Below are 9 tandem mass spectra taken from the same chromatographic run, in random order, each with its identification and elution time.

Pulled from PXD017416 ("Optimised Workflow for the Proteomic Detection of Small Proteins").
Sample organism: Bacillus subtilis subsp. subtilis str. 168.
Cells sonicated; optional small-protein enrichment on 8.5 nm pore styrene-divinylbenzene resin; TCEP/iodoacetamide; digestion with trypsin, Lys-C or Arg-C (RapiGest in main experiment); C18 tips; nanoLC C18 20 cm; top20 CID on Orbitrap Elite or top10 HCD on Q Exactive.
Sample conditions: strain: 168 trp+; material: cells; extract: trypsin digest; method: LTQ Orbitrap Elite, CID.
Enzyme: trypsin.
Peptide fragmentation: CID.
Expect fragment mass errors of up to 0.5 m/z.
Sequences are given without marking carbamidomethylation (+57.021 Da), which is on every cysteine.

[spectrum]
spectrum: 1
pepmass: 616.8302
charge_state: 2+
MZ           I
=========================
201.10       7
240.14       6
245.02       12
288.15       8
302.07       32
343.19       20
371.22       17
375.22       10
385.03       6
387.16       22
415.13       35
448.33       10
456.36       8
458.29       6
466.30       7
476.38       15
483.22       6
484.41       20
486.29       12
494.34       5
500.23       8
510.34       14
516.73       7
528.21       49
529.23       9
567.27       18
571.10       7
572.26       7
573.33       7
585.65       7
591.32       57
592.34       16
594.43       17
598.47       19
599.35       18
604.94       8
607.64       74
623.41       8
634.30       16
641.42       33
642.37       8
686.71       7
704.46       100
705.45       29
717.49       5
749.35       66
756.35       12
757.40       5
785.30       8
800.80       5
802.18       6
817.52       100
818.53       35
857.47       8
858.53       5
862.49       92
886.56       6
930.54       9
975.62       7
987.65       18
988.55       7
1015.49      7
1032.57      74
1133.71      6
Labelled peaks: 448.33 -> y(4), 634.30 -> y(5), 749.35 -> y(6), 375.22 -> y(6)^2+, 862.49 -> y(7), 975.62 -> y(8), 1032.57 -> y(9), 516.73 -> y(9)^2+, 1133.71 -> y(10), 567.27 -> y(10)^2+, 371.22 -> b(4), 484.41 -> b(5), 599.35 -> b(6), 785.30 -> b(7), 886.56 -> b(8), 240.14 -> b(3)-H2O, 466.30 -> b(5)-H2O, 343.19 -> a(4), 456.36 -> a(5), 607.64 -> precursor-H2O^2+
First choice: VTGLLDWTEAK, 99%
tR = 101.7 min

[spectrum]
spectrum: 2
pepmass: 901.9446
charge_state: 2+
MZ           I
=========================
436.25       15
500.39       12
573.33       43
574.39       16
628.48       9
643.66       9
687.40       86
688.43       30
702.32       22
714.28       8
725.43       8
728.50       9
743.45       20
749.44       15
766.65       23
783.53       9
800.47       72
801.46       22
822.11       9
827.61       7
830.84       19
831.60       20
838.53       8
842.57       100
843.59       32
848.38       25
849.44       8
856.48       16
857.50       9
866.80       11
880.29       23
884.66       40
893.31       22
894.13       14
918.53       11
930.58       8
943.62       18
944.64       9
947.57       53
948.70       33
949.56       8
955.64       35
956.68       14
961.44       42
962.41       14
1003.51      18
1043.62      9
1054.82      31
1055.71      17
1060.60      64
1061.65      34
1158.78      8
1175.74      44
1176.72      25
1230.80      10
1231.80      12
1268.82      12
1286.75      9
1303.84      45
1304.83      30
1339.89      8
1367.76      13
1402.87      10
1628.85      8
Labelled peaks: 436.25 -> y(3), 573.33 -> y(4), 687.40 -> y(5), 800.47 -> y(6), 947.57 -> y(7), 1060.60 -> y(8), 1175.74 -> y(9), 1303.84 -> y(10), 1402.87 -> y(11), 766.65 -> y(12)^2+, 500.39 -> b(5), 628.48 -> b(6), 743.45 -> b(7), 856.48 -> b(8), 1003.51 -> b(9), 1230.80 -> b(11), 1367.76 -> b(12), 1628.85 -> b(14), 783.53 -> y(6)-NH3, 930.58 -> y(7)-NH3, 1043.62 -> y(8)-NH3, 1158.78 -> y(9)-NH3, 1286.75 -> y(10)-NH3, 822.11 -> y(13)-H2O^2+, 725.43 -> b(7)-H2O, 838.53 -> b(8)-H2O, 893.31 -> precursor-H2O^2+, 574.39 -> y(4) M+1, 688.43 -> y(5) M+1, 801.46 -> y(6) M+1, 857.50 -> b(8) M+1, 948.70 -> y(7) M+1, 1061.65 -> y(8) M+1, 1176.72 -> y(9) M+1, 1304.83 -> y(10) M+1
First choice: AAEEVQDLFINHNFR, 99%
tR = 95.4 min

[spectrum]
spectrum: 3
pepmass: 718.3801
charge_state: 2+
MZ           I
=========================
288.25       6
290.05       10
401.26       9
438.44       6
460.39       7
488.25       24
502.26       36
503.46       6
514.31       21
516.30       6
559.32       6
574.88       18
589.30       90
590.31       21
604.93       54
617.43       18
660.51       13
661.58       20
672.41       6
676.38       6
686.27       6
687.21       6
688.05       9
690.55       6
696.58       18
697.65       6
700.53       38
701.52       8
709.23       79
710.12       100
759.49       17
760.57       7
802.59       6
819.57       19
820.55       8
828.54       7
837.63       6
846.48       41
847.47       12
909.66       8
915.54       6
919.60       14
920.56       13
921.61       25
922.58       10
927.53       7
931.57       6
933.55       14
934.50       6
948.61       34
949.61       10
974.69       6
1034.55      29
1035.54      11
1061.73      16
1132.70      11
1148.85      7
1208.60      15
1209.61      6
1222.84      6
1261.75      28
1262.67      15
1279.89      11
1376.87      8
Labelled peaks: 488.25 -> y(4), 617.43 -> y(5), 909.66 -> y(7), 1222.84 -> y(10), 1279.89 -> y(11), 690.55 -> b(6), 819.57 -> b(7), 948.61 -> b(8), 1061.73 -> b(9), 1132.70 -> b(10), 1261.75 -> b(11), 672.41 -> b(6)-H2O, 802.59 -> b(7)-NH3, 931.57 -> b(8)-NH3, 709.23 -> precursor-H2O^2+, 820.55 -> b(7) M+1, 949.61 -> b(8) M+1, 1262.67 -> b(11) M+1
First choice: RGVLTYEEIAER, 98%
tR = 58.6 min

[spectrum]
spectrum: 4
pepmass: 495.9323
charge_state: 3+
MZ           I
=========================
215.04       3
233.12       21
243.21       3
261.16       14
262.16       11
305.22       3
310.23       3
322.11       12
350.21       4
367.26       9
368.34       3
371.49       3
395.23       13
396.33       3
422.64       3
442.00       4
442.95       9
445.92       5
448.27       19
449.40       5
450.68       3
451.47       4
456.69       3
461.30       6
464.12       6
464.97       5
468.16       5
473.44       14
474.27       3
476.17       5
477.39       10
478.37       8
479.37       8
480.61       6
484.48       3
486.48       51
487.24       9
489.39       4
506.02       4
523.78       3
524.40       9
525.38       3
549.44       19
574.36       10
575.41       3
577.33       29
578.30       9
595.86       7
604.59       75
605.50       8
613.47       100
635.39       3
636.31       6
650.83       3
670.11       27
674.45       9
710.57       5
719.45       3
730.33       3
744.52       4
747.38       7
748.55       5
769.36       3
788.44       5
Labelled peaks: 461.30 -> y(3), 574.36 -> y(4), 744.52 -> y(6), 549.44 -> y(9)^2+, 670.11 -> y(11)^2+, 261.16 -> b(2), 476.17 -> b(4), 577.33 -> b(10)^2+, 604.59 -> y(10)-H2O^2+, 233.12 -> a(2), 613.47 -> y(10)^2+ or b(5), 575.41 -> y(4) M+1
First choice: FLQSHEGILQWK, 99%
tR = 78.4 min

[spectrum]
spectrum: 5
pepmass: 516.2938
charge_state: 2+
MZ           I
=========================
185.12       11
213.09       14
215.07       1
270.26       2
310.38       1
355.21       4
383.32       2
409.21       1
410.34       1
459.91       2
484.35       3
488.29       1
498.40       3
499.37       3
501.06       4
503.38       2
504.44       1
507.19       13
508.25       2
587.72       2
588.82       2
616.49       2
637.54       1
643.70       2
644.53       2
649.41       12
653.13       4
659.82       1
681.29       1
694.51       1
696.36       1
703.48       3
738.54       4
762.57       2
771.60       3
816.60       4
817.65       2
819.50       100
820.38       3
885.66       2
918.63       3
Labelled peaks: 649.41 -> y(5), 819.50 -> y(7), 918.63 -> y(8), 459.91 -> y(8)^2+, 213.09 -> b(2), 383.32 -> b(4), 503.38 -> y(4)-NH3, 738.54 -> b(7)-H2O, 185.12 -> a(2), 484.35 -> a(5), 507.19 -> precursor-H2O^2+, 820.38 -> y(7) M+1
First choice: LVGLEMIEK, 99%
tR = 91.1 min

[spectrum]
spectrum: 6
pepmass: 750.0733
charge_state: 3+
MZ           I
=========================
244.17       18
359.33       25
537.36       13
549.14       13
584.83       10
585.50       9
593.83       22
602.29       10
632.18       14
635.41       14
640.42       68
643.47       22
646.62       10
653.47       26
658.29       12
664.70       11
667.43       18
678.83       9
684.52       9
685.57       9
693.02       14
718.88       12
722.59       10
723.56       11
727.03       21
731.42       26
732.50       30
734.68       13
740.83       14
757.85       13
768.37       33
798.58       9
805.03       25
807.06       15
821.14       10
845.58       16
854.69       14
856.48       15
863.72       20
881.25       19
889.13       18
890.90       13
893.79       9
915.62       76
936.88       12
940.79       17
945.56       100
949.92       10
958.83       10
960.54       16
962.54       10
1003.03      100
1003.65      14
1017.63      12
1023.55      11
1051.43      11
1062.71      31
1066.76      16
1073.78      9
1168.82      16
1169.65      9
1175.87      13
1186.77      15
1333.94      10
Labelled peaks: 244.17 -> y(2), 359.33 -> y(3), 640.42 -> y(6), 768.37 -> y(7), 915.62 -> y(8), 1062.71 -> y(9), 1175.87 -> y(10), 685.57 -> b(6), 798.58 -> b(7), 1073.78 -> b(9), 537.36 -> b(9)^2+, 1186.77 -> b(10), 593.83 -> b(10)^2+, 1333.94 -> b(11), 740.83 -> b(12)^2+, 805.03 -> b(13)^2+, 889.13 -> b(15)^2+, 1003.03 -> b(17)^2+, 667.43 -> b(11)^2+ or b(6)-H2O, 945.56 -> b(8) or b(16)^2+
First choice: IAEKENIFQLFFQPALDPK, 99%
tR = 144.9 min

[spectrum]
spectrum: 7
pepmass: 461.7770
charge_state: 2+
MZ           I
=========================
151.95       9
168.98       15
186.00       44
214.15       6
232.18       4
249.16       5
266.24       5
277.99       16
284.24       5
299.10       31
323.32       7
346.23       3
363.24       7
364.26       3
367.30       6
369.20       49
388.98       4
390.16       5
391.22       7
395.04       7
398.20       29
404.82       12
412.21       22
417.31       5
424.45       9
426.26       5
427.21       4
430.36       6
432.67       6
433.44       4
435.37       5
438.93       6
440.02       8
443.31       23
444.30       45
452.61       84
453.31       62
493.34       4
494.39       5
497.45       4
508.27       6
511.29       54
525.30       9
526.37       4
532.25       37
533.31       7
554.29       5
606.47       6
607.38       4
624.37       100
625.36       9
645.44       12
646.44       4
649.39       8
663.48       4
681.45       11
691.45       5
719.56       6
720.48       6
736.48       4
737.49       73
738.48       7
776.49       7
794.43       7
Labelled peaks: 284.24 -> y(2), 398.20 -> y(3), 511.29 -> y(4), 624.37 -> y(5), 737.49 -> y(6), 369.20 -> y(6)^2+, 186.00 -> b(2), 299.10 -> b(3), 412.21 -> b(4), 525.30 -> b(5), 776.49 -> b(7), 168.98 -> b(2)-NH3, 508.27 -> b(5)-NH3, 452.61 -> precursor-H2O^2+, 526.37 -> b(5) M+1, 625.36 -> y(5) M+1, 738.48 -> y(6) M+1
First choice: GQILINHK, 99%
tR = 16.1 min

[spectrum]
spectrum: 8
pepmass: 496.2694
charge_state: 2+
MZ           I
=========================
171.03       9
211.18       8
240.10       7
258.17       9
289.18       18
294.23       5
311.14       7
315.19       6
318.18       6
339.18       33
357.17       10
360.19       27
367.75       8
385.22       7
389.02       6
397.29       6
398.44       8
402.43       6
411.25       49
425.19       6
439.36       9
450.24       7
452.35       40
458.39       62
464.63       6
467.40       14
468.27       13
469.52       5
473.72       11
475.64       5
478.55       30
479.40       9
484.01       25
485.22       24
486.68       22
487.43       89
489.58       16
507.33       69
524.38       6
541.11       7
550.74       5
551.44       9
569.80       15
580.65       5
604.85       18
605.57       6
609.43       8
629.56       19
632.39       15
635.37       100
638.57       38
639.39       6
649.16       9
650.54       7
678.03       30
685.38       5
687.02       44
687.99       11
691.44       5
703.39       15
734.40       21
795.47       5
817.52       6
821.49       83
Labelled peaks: 289.18 -> y(2), 360.19 -> y(3), 507.33 -> y(4), 635.37 -> y(5), 318.18 -> y(5)^2+, 734.40 -> y(6), 367.75 -> y(6)^2+, 821.49 -> y(7), 411.25 -> y(7)^2+, 171.03 -> b(2), 258.17 -> b(3), 357.17 -> b(4), 632.39 -> b(6), 703.39 -> b(7), 817.52 -> b(8), 240.10 -> b(3)-H2O, 339.18 -> b(4)-H2O, 685.38 -> b(7)-H2O, 487.43 -> precursor-H2O^2+
First choice: GISVQFANR, 99%
tR = 52.5 min

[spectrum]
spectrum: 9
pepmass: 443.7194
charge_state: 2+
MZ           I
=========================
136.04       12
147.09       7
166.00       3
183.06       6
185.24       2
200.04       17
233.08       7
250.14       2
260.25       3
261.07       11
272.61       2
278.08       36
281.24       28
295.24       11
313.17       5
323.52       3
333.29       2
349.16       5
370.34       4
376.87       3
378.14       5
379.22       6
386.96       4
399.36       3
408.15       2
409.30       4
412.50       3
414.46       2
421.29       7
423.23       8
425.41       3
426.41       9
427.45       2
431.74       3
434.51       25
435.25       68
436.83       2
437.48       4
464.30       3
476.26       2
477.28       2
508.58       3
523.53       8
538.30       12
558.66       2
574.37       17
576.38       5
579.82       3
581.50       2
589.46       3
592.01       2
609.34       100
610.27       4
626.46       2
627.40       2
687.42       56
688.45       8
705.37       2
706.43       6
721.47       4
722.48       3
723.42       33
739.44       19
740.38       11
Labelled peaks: 147.09 -> y(1), 260.25 -> y(2), 423.23 -> y(3), 538.30 -> y(4), 609.34 -> y(5), 723.42 -> y(6), 278.08 -> b(2), 349.16 -> b(3), 464.30 -> b(4), 740.38 -> b(6), 706.43 -> y(6)-NH3, 261.07 -> b(2)-NH3, 250.14 -> a(2), 434.51 -> precursor-H2O^2+
First choice: YNADYIK, 99%
tR = 32.4 min